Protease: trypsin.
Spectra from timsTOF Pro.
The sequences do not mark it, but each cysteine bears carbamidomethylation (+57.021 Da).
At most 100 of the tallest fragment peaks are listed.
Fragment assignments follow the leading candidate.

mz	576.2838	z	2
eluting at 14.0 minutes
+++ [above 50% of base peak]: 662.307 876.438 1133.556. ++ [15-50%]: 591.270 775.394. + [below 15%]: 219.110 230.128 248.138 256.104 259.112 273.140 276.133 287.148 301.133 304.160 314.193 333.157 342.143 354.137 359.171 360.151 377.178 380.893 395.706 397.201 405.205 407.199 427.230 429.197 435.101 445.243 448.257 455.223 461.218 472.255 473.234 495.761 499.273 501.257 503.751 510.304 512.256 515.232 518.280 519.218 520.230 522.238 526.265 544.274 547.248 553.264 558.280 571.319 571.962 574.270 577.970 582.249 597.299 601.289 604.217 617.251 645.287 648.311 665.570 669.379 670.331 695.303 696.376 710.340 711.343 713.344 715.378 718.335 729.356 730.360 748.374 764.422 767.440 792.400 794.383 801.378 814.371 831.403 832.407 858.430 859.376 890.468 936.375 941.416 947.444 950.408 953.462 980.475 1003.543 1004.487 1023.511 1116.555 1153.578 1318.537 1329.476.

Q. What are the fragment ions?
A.
248.138	a2
276.133	b2
304.160	y2
359.171	b3-H2O
360.151	b3-NH3
377.178	b3
405.205	y3
472.255	b4-H2O
473.234	b4-NH3
512.256	y9^2+
520.230	y4
544.274	b5-NH3
591.270	y5
645.287	y6-NH3
662.307	y6
729.356	b7-H2O
775.394	y7
858.430	y8-H2O
876.438	y8
1023.511	y9

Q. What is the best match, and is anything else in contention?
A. QFTLAADTER
Confidence: 0.99